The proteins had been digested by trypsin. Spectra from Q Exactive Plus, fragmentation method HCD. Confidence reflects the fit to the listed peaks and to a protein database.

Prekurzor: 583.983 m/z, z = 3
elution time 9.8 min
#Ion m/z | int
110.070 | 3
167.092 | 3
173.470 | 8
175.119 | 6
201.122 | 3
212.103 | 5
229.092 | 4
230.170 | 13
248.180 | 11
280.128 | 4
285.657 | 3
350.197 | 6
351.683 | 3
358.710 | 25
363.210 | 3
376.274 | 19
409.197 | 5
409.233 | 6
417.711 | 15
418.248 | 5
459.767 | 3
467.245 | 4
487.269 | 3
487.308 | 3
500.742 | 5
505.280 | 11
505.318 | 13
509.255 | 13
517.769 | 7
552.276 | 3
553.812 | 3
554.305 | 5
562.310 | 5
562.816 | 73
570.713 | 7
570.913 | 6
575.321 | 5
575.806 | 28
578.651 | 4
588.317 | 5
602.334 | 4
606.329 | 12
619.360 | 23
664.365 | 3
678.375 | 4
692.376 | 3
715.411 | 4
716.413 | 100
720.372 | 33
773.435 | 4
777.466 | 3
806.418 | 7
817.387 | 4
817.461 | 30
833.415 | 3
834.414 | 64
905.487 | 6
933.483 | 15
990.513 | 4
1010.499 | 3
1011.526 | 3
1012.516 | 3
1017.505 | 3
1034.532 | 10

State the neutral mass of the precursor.
The m/z less the proton mass (1.00728), all multiplied by 3, is 1748.927 Da.

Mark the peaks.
[(201.122, "int. VT"), (212.103, "int. PN"), (229.092, "int. NN"), (230.170, "intact tag"), (350.197, "y4-NH3++"), (358.710, "y4++"), (376.274, "y1"), (409.233, "y5++"), (418.248, "b2"), (487.269, "b3-H2O"), (487.308, "y2-H2O"), (505.280, "b3"), (505.318, "y2"), (588.317, "b4-H2O"), (602.334, "y3-NH3"), (606.329, "b4"), (619.360, "y3"), (692.376, "a5"), (716.413, "y4"), (720.372, "b5"), (806.418, "a6"), (817.387, "b6-NH3"), (817.461, "y5"), (834.414, "b6"), (905.487, "a7"), (933.483, "b7"), (1017.505, "b8-NH3"), (1034.532, "b8")]

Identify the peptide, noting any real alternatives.
(tmt)-STSTNNVTPNEK(tmt) (confidence 99%)

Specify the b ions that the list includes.
b2, b3, b4, b5, b6, b7 and b8.